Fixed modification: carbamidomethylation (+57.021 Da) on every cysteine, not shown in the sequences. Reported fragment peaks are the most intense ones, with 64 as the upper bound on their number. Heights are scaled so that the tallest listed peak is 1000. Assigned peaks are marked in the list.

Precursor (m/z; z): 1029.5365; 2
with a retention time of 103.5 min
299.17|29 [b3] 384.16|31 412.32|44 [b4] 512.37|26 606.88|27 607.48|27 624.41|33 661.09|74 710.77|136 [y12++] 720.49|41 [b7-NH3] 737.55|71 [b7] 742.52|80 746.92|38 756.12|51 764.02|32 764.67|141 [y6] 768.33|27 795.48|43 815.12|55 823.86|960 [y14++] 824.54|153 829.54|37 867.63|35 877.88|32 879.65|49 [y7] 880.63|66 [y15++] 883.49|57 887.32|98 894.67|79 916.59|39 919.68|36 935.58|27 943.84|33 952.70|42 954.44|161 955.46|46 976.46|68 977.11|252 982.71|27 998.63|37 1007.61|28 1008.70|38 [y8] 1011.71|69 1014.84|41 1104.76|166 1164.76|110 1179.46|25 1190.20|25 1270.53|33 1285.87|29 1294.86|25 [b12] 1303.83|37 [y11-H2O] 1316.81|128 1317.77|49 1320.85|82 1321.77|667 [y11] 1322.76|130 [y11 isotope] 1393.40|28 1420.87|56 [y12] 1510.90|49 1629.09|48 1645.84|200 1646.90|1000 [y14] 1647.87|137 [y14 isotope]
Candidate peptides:
#1 ANLIPEVPSEEDLSWGR[+10.0083]K[+8.0142]: 90%
Chemical formula: C78[13C]12H142N18[15N]6O30
Calculated monoisotopic mass: 2057.0548 Da
Matched intensity: 55%
Source protein: Glutamate--tRNA ligase (gltX, A6QEI0)
Location: 348-365
Species: Staphylococcus aureus
Measured neutral mass: 2057.058 Da
Order taken from the database: A1-L3, P5-E6, P8-E10, L13-K18

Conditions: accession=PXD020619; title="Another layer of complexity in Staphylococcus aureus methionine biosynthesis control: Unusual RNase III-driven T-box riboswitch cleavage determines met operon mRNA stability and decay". The sample originates from Staphylococcus aureus subsp. aureus str. Newman. Proteins were cut into peptides with trypsin. Fragmentation type: CID. MS2 resolution: low (0.5 m/z tolerance).